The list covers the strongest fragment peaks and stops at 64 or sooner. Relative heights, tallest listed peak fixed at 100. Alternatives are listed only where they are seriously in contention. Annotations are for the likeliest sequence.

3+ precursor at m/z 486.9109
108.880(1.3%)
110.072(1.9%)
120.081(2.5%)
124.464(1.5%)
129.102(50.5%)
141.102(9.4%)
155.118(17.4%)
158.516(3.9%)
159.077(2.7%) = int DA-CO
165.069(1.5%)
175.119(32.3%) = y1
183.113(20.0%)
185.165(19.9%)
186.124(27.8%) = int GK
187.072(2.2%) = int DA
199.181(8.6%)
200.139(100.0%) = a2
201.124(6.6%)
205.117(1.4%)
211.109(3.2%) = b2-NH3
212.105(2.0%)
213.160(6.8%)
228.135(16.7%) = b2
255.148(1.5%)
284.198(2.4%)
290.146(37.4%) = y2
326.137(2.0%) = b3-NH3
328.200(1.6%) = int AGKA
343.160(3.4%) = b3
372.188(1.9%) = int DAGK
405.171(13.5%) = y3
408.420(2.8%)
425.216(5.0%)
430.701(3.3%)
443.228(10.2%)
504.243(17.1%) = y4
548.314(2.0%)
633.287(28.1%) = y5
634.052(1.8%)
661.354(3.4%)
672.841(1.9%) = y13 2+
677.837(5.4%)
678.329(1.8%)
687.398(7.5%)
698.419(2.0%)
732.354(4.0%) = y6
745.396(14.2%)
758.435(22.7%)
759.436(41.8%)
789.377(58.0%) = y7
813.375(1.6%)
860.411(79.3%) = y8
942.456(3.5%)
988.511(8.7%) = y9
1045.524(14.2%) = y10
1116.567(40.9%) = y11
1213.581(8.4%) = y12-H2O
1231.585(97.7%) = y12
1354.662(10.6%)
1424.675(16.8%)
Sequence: NLDAGKAGVEVDDR - very high, 99%
Formula: C59H99N19O24; Error: -0.1 ppm; Intensity explained: 66%; Protein match: Dihydrolipoyl dehydrogenase (lpdA, P0A9P2); Residues: 279-292; Species: Escherichia coli; Neutral mass: 1457.711 Da; Order taken from the database: none

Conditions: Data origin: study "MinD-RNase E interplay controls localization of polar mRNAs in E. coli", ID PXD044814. Sample from Escherichia coli. Experimental condition: strain: chi1488 (minicell-producing); material: minicells (cell poles); extract: anti-GFP pull-down of MS2-GFP-bound RNA, on-bead tryptic digest. The sample was digested using trypsin. Mass spectrometer used: Q Exactive Plus. Where isotope peaks gave a fragment's charge, it was converted to its singly charged m/z.